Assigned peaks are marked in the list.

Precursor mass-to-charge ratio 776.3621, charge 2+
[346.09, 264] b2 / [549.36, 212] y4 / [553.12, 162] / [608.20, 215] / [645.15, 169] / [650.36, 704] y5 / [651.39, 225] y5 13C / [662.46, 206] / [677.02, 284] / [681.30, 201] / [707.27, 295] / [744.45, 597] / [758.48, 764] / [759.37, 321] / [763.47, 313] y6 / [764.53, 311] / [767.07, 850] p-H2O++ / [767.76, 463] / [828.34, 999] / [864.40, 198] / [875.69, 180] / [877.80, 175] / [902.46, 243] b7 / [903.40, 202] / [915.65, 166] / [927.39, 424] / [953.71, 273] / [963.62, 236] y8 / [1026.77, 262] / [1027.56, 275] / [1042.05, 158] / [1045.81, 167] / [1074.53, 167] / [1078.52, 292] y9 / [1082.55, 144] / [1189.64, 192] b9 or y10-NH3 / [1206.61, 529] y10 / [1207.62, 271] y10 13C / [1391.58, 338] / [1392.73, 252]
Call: [Formyl]-WMQDSLITWESK
Probability: 85%
Precursor mass error: +1.4 ppm | Explained intensity: 34% | Bonds covered: 6 of 11 | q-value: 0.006

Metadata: Taxon: Arabidopsis thaliana. Protease for the digest: trypsin. Recorded on LTQ Orbitrap Velos. Fragment m/z values are accurate only to about 0.5.